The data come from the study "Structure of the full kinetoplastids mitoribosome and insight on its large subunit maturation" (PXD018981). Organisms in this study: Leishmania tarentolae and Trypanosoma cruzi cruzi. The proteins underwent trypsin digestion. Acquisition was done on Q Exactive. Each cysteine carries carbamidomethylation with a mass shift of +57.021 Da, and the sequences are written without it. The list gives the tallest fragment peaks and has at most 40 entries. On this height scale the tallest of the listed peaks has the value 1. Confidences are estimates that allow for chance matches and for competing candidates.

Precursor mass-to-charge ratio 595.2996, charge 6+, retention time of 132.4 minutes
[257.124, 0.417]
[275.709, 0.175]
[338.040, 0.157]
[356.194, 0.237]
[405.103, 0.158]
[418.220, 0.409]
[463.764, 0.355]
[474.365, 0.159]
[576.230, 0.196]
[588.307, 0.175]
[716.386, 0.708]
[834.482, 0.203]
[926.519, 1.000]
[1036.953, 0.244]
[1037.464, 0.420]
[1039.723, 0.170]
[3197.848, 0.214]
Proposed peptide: GKGGSMHMYSVKNNFFGGN[Deamidated]GIVGAQVPIGAGLGWR isolated at M+2 (confidence 40%) or GKGGSMHMYSVKNN[Deamidated]FFGGNGIVGAQVPIGAGLGWR isolated at M+2 (confidence 10%) or GKGGSMHMYSVKN[Deamidated]NFFGGNGIVGAQVPIGAGLGWR isolated at M+2 (confidence 10%)
Measured neutral mass: 3565.754 Da (M+2 peak)
Peak identities (first sequence): internal-GAQ = 257.124; internal-VGAQ = 356.194; y3+ = 418.220; y9++ = 463.764; y7+ = 716.386; y9+ = 926.519